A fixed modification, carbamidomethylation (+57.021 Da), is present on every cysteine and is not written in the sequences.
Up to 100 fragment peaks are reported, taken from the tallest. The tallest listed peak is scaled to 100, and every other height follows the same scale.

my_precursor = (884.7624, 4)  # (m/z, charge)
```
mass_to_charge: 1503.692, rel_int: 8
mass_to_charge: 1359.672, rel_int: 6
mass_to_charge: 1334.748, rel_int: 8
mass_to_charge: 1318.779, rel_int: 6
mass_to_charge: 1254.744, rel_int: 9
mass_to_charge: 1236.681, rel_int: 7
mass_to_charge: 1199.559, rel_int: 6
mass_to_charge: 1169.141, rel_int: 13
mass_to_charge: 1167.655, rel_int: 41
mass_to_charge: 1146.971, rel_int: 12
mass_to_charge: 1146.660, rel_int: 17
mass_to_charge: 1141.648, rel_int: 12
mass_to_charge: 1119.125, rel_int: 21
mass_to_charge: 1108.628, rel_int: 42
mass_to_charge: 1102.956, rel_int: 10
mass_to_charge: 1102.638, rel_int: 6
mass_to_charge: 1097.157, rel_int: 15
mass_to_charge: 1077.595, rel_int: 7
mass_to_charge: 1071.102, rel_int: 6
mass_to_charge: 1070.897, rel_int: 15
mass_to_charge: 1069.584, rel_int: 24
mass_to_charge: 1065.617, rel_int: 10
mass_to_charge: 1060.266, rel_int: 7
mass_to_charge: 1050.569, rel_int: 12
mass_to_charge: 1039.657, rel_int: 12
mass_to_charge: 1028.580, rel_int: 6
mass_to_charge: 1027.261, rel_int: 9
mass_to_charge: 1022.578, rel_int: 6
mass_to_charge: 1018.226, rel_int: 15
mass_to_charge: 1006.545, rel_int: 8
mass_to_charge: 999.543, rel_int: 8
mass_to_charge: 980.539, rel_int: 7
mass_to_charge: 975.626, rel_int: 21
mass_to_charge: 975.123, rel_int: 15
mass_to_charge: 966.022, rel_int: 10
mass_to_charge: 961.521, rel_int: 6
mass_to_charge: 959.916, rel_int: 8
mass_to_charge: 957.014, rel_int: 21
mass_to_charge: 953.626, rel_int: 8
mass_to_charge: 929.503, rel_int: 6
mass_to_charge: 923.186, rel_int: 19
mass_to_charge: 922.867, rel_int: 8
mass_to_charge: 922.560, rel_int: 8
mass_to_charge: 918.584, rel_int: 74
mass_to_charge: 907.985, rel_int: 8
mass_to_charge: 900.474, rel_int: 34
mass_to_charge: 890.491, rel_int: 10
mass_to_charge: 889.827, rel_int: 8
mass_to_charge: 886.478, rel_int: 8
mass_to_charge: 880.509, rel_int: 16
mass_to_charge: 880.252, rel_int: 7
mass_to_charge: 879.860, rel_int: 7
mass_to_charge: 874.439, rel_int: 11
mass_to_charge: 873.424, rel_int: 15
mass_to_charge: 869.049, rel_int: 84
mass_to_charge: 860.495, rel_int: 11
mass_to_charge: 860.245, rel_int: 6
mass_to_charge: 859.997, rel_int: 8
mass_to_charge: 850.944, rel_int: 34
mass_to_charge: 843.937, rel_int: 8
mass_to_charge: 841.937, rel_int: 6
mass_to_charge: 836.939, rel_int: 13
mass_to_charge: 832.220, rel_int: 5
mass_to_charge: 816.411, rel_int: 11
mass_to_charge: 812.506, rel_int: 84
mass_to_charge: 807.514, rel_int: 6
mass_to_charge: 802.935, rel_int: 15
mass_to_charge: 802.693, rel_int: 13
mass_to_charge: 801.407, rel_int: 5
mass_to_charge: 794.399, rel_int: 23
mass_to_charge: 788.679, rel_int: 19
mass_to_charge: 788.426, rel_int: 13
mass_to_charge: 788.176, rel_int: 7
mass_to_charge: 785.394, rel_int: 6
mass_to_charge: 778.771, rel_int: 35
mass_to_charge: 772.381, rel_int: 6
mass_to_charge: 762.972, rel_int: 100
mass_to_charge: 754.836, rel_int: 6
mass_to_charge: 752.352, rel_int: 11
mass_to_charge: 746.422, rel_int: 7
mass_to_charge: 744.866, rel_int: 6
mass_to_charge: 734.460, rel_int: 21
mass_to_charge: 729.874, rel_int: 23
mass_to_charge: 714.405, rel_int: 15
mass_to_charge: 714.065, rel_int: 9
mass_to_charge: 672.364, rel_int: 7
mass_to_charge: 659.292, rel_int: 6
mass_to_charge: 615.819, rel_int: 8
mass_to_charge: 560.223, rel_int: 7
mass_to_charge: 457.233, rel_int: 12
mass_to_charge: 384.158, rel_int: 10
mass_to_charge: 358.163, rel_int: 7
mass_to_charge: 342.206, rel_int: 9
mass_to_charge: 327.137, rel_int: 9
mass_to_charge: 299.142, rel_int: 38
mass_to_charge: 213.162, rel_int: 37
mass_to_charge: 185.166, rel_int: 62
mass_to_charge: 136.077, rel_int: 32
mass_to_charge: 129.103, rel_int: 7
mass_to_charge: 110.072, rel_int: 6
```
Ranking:
1) VLEDSDLKKSDIDEIVLVGGSTRIPKIQQLVK (very strong, 99%)
PTMs: none; Elemental formula: C156H271N41O51; Monoisotopic mass: 3534.9873 Da; Mass error: +9.4 ppm; Matched intensity: 56%; Protein's organism: Homo sapiens; Measured neutral mass: 3535.020 Da; Residues whose order the peaks leave open: S5-D6, S10-D11, G20-I24, P25-K32
Fragment ions:
* 953.626 = y8
* 734.460 = y13^2
* 762.972 = y14^2
* 812.506 = y15^2
* 869.049 = y16^2
* 918.584 = y17^2
* 975.123 = y18^2
* 1039.657 = y19^2
* 1097.157 = y20^2
* 1254.744 = y23^2
* 1318.779 = y24^2
* 959.916 = y26^3
* 1027.261 = y28^3
* 1065.617 = y29^3
* 1108.628 = y30^3
* 859.997 = y31^4
* 213.162 = b2
* 342.206 = b3
* 457.233 = b4
* 659.292 = b6
* 772.381 = b7
* 900.474 = b8
* 1028.580 = b9
* 615.819 = b11^2
* 672.364 = b12^2
* 729.874 = b13^2
* 794.399 = b14^2
* 850.944 = b15^2
* 957.014 = b17^2
* 1006.545 = b18^2
* 129.103 = y1-18
* 785.394 = b14-18^2
* 841.937 = b15-18^2
* 185.166 = a2
* 880.252 = parent-18^4
* 880.509 = parent-17^4
* 358.163 = int(LED)
* 860.245 = y31^4 13C
* 860.495 = y31^4 13C2
* 975.626 = y18^2 13C

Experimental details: This one is from Homo sapiens. Proteolytic enzyme: trypsin. Method used for fragmentation: HCD.